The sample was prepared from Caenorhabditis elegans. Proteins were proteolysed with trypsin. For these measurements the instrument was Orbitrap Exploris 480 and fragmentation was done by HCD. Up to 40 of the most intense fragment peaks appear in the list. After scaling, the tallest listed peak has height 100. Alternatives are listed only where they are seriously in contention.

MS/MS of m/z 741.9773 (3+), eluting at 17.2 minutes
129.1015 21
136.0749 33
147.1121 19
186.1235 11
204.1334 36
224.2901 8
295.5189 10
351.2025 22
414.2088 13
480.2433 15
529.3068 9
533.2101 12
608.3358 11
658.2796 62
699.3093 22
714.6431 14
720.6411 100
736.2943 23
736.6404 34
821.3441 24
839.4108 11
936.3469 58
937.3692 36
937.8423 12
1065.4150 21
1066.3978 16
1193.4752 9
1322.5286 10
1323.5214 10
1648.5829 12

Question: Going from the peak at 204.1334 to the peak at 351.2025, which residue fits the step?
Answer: They sit 147.0691 apart, and that matches phenylalanine (F) (residue mass 147.0684).

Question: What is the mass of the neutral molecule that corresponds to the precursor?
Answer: 2222.910 Da, calculated as (m/z − 1.00728) × 3.

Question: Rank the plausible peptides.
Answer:
- RGAEEDYDEQEM[Oxidation]M[Oxidation]KEFGK	0.99

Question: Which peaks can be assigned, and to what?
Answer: y1 (147.1121), y2 (204.1334), y3 (351.2025), y4 (480.2433), y5 (608.3358), b4 (414.2088), b6 (658.2796), b7 (821.3441), b9 (1065.4150), b9^2+ (533.2101), b10 (1193.4752), b11 (1322.5286), b15^2+ (937.3692), y1-H2O (129.1015), y2-H2O (186.1235), precursor-CH4SO^3+ (720.6411), precursor-NH3^3+ (736.2943), imm. Y (136.0749), b11 iso1 (1323.5214)

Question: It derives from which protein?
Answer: Prion-like-(Q/N-rich)-domain-bearing protein (pqn-27, O02238), residues 473 to 490.

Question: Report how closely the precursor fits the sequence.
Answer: That is an error of +0.2 ppm, since the calculated m/z is 741.9771.

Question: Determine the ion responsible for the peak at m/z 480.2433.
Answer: Ion: y4. m/z: 480.2433. Corresponds to the last 4 residues (EFGK), charge 1+.